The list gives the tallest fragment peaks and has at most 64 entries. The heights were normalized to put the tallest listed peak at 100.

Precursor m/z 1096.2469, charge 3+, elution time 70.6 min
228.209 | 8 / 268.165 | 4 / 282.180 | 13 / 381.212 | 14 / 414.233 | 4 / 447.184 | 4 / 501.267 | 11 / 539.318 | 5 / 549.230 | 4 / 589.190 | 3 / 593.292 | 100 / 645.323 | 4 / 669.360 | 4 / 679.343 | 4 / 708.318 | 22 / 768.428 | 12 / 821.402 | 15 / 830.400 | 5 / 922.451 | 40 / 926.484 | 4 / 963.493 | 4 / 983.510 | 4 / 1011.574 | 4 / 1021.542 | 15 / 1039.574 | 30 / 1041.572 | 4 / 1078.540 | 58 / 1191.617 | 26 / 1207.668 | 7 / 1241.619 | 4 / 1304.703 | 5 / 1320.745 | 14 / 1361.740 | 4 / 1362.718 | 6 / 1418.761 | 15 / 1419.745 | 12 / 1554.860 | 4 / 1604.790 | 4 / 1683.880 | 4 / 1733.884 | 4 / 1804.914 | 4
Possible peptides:
#1 DGKLSPAVTGLPAIYAEGQGGLLGVTLDPDYAK (prob. 99%)
PTMs: none
Molecular formula: C148H236N36O48
Theoretical neutral mass: 3285.7133 Da
Precursor error: +1.7 ppm
Matched intensity: 84%
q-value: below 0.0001
Ion assignments: 381.21 is y3, 593.29 is y5, 708.32 is y6, 821.40 is y7, 922.45 is y8, 1078.54 is y10, 1191.62 is y11, 1304.70 is y12, 1361.74 is y13, 1418.76 is y14, 414.23 is b4, 501.27 is b5, 669.36 is b7, 768.43 is b8, 926.48 is b10, 1039.57 is b11, 1207.67 is b13, 1320.75 is b14, 1554.86 is b16, 1683.88 is b17, 963.49 is b20++, 983.51 is b21-NH3++, 268.17 is internal PAV, 282.18 is internal LPA, 447.18 is internal PDYA, 539.32 is internal PAVTGL, 645.32 is internal PAIYAE

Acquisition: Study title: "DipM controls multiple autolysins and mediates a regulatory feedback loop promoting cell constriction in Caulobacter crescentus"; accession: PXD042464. The sample was taken from Caulobacter vibrioides. Sample details: strain: NA1000 derivative; material: cells; extract: anti-FLAG co-immunoprecipitation after formaldehyde crosslinking. Proteolytic enzyme: trypsin. Instrument: Q Exactive Plus, HCD.